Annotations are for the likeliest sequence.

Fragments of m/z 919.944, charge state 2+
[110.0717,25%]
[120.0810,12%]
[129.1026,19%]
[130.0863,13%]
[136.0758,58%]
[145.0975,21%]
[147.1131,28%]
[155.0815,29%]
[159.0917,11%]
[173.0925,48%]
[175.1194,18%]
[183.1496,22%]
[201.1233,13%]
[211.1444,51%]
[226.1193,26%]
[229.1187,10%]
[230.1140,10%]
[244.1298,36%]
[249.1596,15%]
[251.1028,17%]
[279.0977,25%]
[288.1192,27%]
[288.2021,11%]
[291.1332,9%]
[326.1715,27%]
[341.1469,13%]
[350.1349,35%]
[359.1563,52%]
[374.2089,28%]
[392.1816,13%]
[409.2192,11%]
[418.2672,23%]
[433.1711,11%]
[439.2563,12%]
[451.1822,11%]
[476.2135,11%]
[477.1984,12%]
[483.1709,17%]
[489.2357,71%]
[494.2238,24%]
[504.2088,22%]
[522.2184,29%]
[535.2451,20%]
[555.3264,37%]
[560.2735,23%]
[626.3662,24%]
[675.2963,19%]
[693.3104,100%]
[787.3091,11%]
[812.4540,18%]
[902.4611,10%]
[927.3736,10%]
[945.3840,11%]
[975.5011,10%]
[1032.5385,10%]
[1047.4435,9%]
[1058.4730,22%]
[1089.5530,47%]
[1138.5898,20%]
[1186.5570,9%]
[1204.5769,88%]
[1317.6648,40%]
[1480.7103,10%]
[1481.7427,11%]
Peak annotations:
y1: 147.1131
y4: 418.2672
y5: 555.3264
y6: 626.3662
y7: 812.4540
y8: 975.5011
y9: 1032.5385
y10: 1089.5530
y11: 1204.5769
y12: 1317.6648
y13: 1480.7103
b2: 173.0925
b3: 244.1298
b4: 359.1563
b5: 522.2184
y1-H2O: 129.1026
y1-NH3: 130.0863
y11-H2O: 1186.5570
b2-H2O: 155.0815
b3-H2O: 226.1193
b4-H2O: 341.1469
b5-H2O: 504.2088
a2: 145.0975
a5: 494.2238
int ID-CO: 201.1233
int ID: 229.1187
int DY-CO: 251.1028
int DY: 279.0977
int TAD: 288.1192
int ADY: 350.1349
int DYI: 392.1816
int HSAI: 409.2192
int TADY: 451.1822
Imm-H: 110.0717
Imm-Y: 136.0758
Imm-W: 159.0917
Likeliest peptide: ATADYIDGGYWAHSAIK
How sure: confident
PTMs: none
Molecular formula: C84H119N21O26
Calculated mass: 1837.8635 Da
Cleavages seen: 13 of 16
Observed mass: 1837.873 Da
Order taken from the database: A1-T2, S14-I16

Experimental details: The digesting enzyme was trypsin. Instrument | Q Exactive.